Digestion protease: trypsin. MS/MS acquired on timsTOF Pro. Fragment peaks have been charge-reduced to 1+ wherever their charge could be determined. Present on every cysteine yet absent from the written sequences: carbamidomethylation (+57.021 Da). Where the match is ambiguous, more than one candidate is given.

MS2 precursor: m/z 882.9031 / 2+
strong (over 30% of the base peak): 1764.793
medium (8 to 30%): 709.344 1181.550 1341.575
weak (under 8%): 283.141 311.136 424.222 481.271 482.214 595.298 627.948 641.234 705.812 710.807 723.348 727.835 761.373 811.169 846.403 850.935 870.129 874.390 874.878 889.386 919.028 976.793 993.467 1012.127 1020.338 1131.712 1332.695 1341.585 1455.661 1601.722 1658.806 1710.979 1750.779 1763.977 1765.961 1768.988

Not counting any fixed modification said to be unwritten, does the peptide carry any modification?
No modification to report.

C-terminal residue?
R, arginine.

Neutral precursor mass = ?
1763.792 Da; that is (m/z − 1.00728) times 2.

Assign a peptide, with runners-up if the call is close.
YFLCSTFHNLFCR
Probability: 99%

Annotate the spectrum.
283.14: a2; 311.14: b2; 424.22: b3; 482.21: y3; 595.30: y4; 709.34: y5; 727.84: y11 2+; 846.40: y6; 874.39: p-NH3 2+; 993.47: y7; 1181.55: y9; 1341.59: y10; 1601.72: y12; 1764.79: p

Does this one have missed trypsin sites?
Count: 0.